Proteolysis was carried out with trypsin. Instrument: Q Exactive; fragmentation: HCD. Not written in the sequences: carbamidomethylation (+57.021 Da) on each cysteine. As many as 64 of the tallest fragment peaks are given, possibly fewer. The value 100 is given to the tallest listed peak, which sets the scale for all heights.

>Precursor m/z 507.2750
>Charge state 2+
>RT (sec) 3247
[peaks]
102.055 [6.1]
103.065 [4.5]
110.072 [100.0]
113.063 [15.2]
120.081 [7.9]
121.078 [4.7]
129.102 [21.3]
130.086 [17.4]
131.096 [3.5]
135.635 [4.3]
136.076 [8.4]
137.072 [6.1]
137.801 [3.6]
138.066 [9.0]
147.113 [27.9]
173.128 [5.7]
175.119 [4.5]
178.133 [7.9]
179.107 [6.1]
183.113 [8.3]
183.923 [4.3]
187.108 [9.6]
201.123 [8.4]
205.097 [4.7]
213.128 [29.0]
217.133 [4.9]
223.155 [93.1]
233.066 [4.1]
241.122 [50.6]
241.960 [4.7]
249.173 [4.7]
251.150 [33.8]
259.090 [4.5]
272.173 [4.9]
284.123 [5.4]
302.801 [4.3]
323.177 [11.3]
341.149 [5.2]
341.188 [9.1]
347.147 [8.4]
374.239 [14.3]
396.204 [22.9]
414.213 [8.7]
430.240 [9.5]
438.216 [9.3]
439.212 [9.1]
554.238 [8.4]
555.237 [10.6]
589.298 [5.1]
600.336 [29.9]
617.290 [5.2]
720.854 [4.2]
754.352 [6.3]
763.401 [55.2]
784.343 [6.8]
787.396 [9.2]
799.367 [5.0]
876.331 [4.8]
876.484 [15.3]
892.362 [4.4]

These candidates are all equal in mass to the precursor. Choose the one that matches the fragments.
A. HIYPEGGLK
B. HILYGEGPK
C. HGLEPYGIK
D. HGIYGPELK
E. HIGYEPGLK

A.

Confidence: confident
Peak assignments: 147.113 = y1, 374.239 = y4, 600.336 = y6, 763.401 = y7, 876.484 = y8, 251.150 = b2, 414.213 = b3, 754.352 = b7, 129.102 = y1-18, 130.086 = y1-17, 179.107 = y4-17^2, 396.204 = b3-18, 223.155 = a2, 284.123 = internal PEG, 341.149 = internal PEGG, 102.055 = immonium E, 110.072 = immonium H, 136.076 = immonium Y